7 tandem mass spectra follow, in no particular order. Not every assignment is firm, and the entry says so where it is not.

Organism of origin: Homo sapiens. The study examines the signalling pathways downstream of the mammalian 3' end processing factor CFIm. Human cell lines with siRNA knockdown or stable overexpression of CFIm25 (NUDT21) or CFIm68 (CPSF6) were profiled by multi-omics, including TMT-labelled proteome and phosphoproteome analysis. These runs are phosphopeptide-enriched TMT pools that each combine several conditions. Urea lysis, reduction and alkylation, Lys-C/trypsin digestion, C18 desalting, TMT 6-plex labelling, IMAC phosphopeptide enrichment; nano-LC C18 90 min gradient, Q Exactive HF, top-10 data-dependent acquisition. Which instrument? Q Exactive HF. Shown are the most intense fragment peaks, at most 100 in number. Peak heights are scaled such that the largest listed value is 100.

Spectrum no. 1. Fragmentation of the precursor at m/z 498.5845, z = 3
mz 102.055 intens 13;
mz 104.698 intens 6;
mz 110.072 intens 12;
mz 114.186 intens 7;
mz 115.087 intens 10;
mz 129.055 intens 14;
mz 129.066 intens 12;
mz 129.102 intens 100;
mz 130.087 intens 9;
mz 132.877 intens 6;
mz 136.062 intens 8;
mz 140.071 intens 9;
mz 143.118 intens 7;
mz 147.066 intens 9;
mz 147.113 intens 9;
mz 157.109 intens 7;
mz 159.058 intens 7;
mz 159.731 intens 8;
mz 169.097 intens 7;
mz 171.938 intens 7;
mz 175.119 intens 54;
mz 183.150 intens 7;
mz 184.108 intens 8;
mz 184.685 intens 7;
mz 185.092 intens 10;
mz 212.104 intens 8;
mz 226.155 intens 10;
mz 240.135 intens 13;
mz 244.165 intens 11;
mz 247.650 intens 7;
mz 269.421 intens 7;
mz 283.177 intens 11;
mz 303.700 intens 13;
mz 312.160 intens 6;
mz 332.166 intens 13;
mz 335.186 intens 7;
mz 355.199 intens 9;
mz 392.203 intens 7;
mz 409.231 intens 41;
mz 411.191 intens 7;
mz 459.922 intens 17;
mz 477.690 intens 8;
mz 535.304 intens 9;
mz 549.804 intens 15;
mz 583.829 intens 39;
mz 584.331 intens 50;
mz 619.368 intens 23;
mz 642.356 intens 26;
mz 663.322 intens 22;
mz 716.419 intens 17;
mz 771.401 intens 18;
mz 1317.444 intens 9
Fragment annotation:
  110.072 imm. H
  157.109 y1-H2O
  175.119 y1
  212.104 b2-H2O
  392.203 y3-NH3
  409.231 y3
  535.304 y9-H3PO4^2
  583.829 y10-H3PO4^2
  584.331 y10-H3PO4^2 isotope
  619.368 y5
  716.419 y6
Shortlist:
#1 QTPS(+79.97)RQPPLPHR (95%)
Explained intensity: 34%
Bond coverage: 4 of 11

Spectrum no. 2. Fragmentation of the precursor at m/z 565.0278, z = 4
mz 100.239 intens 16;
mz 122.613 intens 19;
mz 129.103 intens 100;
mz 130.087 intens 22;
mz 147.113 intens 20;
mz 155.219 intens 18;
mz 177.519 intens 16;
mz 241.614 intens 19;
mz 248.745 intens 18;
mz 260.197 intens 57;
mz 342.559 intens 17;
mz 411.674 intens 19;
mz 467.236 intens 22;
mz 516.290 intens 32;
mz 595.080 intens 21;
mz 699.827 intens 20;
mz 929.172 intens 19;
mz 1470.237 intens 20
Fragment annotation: -
Shortlist: not identified

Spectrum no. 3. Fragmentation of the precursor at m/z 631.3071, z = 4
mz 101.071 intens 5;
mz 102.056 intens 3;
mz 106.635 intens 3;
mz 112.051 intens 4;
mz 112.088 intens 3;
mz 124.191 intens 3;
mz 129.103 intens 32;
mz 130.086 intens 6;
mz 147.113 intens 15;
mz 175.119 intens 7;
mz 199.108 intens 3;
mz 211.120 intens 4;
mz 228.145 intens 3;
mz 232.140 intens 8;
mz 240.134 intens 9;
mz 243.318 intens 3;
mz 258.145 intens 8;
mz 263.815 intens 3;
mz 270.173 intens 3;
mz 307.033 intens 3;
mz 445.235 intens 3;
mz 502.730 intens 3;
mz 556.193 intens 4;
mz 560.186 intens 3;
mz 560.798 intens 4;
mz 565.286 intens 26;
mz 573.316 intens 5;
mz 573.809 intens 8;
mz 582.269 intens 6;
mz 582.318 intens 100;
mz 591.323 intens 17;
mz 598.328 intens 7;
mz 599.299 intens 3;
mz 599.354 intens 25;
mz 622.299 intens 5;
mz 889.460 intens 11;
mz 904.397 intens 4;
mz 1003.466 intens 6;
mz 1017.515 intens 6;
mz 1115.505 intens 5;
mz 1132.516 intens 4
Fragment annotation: -
Shortlist: no peptide assigned

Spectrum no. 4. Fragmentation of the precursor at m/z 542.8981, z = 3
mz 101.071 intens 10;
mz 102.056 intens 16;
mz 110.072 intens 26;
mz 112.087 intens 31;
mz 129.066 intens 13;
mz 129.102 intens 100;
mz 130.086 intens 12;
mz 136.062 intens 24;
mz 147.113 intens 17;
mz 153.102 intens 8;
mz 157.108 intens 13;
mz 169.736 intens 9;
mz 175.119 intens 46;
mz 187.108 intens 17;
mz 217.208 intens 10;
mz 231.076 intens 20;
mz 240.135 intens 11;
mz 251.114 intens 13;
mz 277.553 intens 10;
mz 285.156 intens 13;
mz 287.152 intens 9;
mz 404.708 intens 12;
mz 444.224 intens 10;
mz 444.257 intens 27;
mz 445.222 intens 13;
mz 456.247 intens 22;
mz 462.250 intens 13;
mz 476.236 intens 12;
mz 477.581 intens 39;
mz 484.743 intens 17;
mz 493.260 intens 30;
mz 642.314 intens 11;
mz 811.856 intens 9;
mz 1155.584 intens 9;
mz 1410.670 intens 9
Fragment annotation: -
Shortlist: no confident match

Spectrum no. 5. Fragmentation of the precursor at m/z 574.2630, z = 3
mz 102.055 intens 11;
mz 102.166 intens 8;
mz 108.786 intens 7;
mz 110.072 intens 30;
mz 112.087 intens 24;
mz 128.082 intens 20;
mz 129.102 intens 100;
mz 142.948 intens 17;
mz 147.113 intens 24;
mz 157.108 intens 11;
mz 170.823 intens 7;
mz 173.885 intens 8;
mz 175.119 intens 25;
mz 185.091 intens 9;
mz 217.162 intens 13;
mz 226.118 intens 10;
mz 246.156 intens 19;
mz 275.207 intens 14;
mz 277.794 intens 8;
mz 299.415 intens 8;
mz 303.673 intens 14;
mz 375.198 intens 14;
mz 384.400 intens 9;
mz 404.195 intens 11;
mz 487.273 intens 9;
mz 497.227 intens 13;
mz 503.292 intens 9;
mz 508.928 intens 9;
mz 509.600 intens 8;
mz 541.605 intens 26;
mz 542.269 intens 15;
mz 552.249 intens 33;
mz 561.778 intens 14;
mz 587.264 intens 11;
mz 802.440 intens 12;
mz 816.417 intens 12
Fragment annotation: -
Shortlist: unassigned

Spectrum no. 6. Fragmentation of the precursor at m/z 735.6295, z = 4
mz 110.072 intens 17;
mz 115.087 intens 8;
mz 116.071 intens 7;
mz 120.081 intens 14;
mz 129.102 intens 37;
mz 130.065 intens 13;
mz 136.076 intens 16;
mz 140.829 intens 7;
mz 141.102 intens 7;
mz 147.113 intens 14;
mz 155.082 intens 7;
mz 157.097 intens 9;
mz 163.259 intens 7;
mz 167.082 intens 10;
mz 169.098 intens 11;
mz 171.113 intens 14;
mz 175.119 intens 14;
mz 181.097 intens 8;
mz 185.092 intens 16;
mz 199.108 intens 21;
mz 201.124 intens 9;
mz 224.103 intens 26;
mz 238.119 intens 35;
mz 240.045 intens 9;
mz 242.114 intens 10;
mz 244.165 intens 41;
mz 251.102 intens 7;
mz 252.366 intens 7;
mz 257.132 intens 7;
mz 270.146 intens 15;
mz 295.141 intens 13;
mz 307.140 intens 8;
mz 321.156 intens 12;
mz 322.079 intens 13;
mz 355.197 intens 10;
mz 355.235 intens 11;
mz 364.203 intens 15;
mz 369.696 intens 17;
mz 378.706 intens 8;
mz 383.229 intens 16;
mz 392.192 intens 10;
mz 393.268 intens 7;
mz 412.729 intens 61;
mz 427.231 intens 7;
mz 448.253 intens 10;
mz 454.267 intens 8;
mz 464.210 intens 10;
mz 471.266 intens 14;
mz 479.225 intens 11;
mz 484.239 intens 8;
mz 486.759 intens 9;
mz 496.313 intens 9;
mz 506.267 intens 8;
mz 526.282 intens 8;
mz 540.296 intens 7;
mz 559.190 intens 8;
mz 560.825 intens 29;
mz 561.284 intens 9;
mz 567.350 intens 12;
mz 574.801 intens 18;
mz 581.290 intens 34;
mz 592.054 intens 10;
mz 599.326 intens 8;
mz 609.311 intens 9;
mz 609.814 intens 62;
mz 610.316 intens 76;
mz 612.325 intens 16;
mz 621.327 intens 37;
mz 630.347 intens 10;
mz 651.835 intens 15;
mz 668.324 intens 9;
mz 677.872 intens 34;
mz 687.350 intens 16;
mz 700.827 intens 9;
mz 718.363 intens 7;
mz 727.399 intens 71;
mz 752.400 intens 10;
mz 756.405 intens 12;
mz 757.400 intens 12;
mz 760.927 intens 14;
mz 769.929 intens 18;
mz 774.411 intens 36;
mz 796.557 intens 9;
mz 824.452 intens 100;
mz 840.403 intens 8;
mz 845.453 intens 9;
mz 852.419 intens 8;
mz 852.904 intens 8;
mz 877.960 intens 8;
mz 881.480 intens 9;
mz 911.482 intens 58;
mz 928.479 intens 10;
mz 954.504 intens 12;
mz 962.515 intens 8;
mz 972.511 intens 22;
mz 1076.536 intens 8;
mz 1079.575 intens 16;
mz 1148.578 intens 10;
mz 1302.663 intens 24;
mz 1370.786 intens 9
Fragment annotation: -
Shortlist: unassigned

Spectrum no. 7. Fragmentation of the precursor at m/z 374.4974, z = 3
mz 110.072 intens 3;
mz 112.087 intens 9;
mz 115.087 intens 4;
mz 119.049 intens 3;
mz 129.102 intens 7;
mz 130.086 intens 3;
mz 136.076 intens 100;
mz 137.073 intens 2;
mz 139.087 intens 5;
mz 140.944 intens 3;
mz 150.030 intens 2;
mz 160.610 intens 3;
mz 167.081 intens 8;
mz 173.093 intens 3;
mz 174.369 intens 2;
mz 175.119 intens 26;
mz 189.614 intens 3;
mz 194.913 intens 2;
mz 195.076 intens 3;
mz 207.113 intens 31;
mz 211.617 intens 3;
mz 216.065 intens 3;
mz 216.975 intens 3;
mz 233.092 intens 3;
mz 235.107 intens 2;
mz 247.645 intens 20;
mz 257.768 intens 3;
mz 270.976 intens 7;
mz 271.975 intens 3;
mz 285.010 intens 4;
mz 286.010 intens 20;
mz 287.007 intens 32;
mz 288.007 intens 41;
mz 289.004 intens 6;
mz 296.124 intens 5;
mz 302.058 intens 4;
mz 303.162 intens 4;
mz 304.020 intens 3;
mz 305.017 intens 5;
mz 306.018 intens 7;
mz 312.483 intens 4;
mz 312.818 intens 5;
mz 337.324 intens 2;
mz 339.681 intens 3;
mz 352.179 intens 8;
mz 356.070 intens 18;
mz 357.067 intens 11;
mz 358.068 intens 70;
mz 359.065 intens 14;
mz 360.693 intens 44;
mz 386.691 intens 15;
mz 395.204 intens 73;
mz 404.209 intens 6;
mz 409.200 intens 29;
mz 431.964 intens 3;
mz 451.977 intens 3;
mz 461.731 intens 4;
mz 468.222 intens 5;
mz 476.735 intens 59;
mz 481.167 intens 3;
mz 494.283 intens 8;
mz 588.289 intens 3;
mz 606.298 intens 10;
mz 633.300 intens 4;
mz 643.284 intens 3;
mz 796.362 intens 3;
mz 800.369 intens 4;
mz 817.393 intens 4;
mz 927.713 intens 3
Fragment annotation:
  112.087 imm. R-NH3
  136.076 imm. Y
  175.119 y1
  207.113 a2
  235.107 b2
  247.645 y3^2
  303.162 y4-H2O^2
  352.179 y5-NH3^2
  360.693 y5^2
  395.204 y6-H3PO4^2
  476.735 y7-H3PO4^2
  494.283 y3
  606.298 y4-NH3
Shortlist:
#1 AYS(+79.97)PEYRR (99%)
Explained intensity: 48%
Bond coverage: 4 of 7